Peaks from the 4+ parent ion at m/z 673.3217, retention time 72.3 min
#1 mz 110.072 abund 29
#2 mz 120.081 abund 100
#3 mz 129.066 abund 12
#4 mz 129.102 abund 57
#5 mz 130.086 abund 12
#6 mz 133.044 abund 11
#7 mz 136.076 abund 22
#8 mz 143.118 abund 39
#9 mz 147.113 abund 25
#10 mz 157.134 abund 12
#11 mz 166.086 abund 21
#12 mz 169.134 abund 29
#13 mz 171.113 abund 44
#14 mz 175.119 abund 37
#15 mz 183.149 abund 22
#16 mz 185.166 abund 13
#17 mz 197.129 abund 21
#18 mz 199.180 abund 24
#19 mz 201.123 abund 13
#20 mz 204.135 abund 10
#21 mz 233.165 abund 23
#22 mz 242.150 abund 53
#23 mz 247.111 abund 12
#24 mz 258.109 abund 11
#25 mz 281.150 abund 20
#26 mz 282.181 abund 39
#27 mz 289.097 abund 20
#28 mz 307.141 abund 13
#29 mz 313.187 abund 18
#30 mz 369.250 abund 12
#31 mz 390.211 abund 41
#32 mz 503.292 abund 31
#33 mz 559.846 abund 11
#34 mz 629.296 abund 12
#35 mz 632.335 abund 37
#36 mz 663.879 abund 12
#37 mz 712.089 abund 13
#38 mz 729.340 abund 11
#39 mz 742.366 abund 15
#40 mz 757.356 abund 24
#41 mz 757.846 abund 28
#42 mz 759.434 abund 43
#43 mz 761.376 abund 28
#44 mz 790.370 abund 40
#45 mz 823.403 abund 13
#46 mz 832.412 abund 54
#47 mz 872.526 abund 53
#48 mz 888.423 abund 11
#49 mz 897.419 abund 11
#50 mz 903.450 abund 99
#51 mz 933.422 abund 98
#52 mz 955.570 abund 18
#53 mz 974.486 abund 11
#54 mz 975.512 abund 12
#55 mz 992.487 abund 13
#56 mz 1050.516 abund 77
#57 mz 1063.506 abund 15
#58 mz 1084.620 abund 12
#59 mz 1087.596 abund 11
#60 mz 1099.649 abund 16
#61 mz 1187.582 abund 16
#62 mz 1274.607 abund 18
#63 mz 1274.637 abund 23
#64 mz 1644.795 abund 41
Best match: VAAVC[+57.0215]QAGASMLQESHFAAEEISQR
Confidence in the match: very high
Alternative assignments: n/a
Chemical formula: C112H180N34O39S2
Intensity explained: 52%
Species: Apis mellifera
Measured neutral mass: 2689.258 Da
Order not fixed by the main ion series: V1-A2, V4-Q6, A7-G8, A9-S10, L12-E14, S23-Q24
Annotated peaks: y1 +R 175.119 | y3 +SQ 390.211 | y4 +I 503.292 | y5 +E 632.335 | y6 +E 761.376 | y7 +A 832.412 | y8 +A 903.450 | y9 +F 1050.516 | y10 +H 1187.582 | y11 +S 1274.607 | y14 +LQE 1644.795 | y15^2 +M 888.423 | b2 +VA 171.113 | b3 +A 242.150 | b6 +VC[+57.0215]Q 629.296 | b8 +AG 757.356 | y13-NH3^2 757.846 | b10-H2O 897.419 | a2 143.118 | int(AG) 129.066 | int(IS) 201.123 | int(QE) 258.109 | int(C[+57.0215]Q) 289.097 | immonium H 110.072 | immonium F 120.081 | immonium C(cam) 133.044

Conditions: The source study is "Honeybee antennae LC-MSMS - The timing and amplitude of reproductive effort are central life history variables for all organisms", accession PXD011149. The sample was obtained from Apis mellifera. Digest: trypsin. Instrument for these spectra: Q Exactive.